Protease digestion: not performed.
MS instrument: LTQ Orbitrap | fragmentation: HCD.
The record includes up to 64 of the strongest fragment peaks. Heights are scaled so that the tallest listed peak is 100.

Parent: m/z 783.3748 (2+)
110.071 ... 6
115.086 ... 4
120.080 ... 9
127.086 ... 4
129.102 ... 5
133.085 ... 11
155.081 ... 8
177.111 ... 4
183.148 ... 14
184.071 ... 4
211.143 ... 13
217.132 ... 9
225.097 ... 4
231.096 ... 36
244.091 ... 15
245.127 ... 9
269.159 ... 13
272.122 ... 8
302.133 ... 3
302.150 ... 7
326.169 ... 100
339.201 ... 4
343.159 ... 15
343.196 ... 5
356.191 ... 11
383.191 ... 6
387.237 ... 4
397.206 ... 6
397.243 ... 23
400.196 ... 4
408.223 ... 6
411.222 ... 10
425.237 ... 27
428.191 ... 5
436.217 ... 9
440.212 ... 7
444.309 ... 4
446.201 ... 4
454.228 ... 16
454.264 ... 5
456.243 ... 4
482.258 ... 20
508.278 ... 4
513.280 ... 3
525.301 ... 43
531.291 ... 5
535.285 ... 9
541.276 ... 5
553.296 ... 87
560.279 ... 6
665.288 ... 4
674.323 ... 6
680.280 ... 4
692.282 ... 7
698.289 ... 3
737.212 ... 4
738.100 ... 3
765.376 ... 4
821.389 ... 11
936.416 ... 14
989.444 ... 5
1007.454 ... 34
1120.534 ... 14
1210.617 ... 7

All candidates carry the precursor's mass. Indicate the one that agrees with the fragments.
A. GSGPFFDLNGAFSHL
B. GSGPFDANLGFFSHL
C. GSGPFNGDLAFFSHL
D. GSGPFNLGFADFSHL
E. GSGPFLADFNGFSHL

Pick E, GSGPFLADFNGFSHL.

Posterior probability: 0.99
Ions assigned:
immonium H	110.071
immonium F	120.080
b3-H2O	184.071
y2	269.159
y3	356.191
b5-H2O	428.191
b5	446.201
b6-H2O	541.276
y5	560.279
y6	674.323
y7	821.389
y8	936.416
y9	1007.454
y10	1120.534